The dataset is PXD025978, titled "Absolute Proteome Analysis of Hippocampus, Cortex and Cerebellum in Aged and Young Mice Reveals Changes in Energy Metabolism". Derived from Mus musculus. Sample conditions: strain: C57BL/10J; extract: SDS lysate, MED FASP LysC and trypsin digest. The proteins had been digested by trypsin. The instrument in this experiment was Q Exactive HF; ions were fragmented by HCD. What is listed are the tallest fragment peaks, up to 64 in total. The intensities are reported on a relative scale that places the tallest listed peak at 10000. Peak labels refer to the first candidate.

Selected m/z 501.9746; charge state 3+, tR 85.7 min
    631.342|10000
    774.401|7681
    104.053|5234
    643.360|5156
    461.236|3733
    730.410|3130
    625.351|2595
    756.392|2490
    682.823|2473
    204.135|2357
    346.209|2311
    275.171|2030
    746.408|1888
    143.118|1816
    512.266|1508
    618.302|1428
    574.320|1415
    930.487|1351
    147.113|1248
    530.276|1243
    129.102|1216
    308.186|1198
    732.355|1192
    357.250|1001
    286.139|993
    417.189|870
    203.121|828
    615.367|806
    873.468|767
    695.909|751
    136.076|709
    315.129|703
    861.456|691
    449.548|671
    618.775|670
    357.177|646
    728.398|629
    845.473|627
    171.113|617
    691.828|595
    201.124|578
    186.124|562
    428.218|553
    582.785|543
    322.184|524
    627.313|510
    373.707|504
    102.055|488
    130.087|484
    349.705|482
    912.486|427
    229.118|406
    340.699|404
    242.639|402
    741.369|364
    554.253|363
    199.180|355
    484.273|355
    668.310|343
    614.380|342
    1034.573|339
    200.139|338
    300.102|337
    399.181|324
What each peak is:
y1 +K: 147.113
y3 +PL: 357.250
y12 2+: 614.380
y13 2+ +Y: 695.909
b10: 1034.573
y1-H2O: 129.102
y1-NH3: 130.087
b8-NH3: 861.456
imm. Y: 136.076
Best candidate: IYGRAFVAGVLPLK
How sure: 90%
Mods: none | Molecular formula: C73H118N18O16 | Precursor error: +3.1 ppm | Intensity explained: 8% | Cleavages seen: 5 of 13 | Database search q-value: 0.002 | From protein: RNA 3'-terminal phosphate cyclase (RtcA, Q9D7H3) | Residues: 192-205 | Taxon: Mus musculus | Precursor neutral mass: 1502.902 Da
Probable second peptide in the scan: EMRILMVGLDAAGK [z=3] - y2 204.135, y3 275.171, y4 346.209, b3 417.189, y5 461.236, b4 530.276, y6 574.320, y7 631.342, b5 643.360, y8 730.410, b6 774.401, b7 873.468, b8 930.487